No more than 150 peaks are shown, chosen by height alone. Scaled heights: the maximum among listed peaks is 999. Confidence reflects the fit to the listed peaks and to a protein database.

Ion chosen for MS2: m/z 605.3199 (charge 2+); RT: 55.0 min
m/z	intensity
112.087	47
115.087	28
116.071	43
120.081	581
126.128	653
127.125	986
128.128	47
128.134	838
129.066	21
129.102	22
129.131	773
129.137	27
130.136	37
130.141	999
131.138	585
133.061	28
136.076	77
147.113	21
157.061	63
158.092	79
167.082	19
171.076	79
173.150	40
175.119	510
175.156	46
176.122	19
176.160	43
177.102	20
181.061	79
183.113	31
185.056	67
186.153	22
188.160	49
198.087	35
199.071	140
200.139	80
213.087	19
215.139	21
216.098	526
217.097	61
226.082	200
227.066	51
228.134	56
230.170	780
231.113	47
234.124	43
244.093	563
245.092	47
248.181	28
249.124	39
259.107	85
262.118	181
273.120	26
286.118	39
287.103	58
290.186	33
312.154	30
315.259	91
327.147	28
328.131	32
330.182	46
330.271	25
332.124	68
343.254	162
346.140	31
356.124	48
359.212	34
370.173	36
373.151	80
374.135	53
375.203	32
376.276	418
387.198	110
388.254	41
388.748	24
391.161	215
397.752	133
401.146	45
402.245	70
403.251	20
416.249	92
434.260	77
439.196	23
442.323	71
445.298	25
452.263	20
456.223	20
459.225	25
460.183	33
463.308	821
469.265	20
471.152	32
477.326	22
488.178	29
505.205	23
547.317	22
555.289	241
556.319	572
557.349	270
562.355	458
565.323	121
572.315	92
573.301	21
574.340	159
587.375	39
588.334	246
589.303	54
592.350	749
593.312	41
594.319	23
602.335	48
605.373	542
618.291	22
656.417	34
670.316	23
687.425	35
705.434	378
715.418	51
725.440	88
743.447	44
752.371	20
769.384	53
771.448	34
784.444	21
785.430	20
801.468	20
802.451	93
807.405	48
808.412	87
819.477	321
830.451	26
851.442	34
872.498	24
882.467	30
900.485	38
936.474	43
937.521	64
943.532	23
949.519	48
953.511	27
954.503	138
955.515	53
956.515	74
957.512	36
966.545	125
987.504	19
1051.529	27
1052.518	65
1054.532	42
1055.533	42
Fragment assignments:
376.276  y1
463.308  y2
592.350  y3
705.434  y4
819.477  y5
966.545  y6
244.093  b2
391.161  b3
505.205  b4
618.291  b5
445.298  y2-H2O
574.340  y3-H2O
687.425  y4-H2O
801.468  y5-H2O
802.451  y5-NH3
949.519  y6-NH3
226.082  b2-H2O
227.066  b2-NH3
373.151  b3-H2O
374.135  b3-NH3
488.178  b4-NH3
216.098  a2
200.139  internal NL-CO
228.134  internal NL
234.124  internal FN-CO
262.118  internal FN
375.203  internal FNL
120.081  immonium F
230.170  intact tag
126.128  tag reporter
127.125  tag reporter
128.128  tag reporter
128.134  tag reporter
129.131  tag reporter
129.137  tag reporter
130.136  tag reporter
130.141  tag reporter
131.138  tag reporter
Candidate: NEFNLESK(+229.16) [99%]
PTMs: a TMT 6/10/11-plex tag on K8
Chemical formula: C50[13C]4H85N12[15N]O18
Theoretical neutral mass: 1208.6240 Da
Error: +1.0 ppm
Bonds covered: 6 of 7
Order not fixed by the main ion series: N1-E2

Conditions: This sample is of Homo sapiens origin. Sample conditions: strain: HEK293; material: cell lysate; treatment: anti-myc co-immunoprecipitation (PMP22 bait); extract: anti-myc immunoprecipitate; method: TMT 6-plex, MudPIT LC-MS/MS. Digestion: trypsin. The experiment used HCD for fragmentation.